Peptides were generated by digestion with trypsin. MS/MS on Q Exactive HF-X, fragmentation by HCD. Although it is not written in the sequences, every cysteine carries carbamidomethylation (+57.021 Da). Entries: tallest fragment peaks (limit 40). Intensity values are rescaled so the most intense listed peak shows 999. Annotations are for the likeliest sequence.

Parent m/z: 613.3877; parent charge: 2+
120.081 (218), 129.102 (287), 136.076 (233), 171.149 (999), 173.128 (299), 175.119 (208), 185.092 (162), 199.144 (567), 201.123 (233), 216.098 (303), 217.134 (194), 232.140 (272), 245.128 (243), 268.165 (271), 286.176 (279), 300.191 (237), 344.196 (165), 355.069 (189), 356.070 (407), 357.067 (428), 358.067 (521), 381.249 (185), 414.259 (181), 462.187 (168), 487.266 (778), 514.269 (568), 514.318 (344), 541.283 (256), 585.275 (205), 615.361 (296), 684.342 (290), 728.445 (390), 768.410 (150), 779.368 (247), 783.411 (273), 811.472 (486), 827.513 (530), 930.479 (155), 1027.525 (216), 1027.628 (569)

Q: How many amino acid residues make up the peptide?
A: Number of residues: 11.

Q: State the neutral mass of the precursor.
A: Evaluating 2 × (m/z − 1.00728) gives 1224.761 Da.

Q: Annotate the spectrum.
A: 487.27 y4; 615.36 y5; 728.45 y6; 827.51 y7; 414.26 y7(2+); 1027.63 y9; 514.32 y9(2+); 199.14 b2; 286.18 b3; 129.10 y1-18; 268.17 b3-18; 381.25 b4-18; 171.15 a2; 173.13 internal-SI-28; 201.12 internal-SI; 300.19 internal-VSI

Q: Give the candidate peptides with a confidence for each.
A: VVSIVIKPGWK, probability 99%

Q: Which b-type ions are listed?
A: b2 and b3.